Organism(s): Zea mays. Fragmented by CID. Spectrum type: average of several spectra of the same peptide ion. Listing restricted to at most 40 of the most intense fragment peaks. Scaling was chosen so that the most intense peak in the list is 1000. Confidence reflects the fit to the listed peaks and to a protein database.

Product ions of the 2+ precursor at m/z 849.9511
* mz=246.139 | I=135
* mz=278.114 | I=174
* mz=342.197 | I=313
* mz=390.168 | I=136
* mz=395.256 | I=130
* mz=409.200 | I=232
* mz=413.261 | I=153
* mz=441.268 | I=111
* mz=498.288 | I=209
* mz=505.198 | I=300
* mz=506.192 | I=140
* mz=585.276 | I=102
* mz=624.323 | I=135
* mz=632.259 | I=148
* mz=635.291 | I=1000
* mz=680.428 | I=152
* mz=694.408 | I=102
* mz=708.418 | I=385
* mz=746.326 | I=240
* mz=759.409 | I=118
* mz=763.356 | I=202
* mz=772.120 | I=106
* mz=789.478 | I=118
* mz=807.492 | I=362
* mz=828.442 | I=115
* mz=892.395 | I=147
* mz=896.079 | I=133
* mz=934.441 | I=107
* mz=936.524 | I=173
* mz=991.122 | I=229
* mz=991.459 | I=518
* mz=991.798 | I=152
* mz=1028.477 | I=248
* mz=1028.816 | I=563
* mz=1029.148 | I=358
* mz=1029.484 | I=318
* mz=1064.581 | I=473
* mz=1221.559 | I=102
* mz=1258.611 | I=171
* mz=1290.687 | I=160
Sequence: LDLVGPIVEQPEYNL
Conf.: 99%
Elemental formula: C78H123N17O25; Calculated monoisotopic mass: 1697.8876 Da; Share of listed intensity explained: 58%; Residues the ladder does not order: L1-L3, P6-I7, P11-E12, N14-L15
Assigned peaks:
y2 246.139
int(YN) 278.114
b3 342.197
y3 409.200
b4 441.268
b5 498.288
y5 635.291
a7 680.428
b7 708.418
y6-NH3 746.326
y6 763.356
b8-H2O 789.478
b8 807.492
y7 892.395
b9 936.524
y8 991.459
b10 1064.581
y11 1258.611
b12 1290.687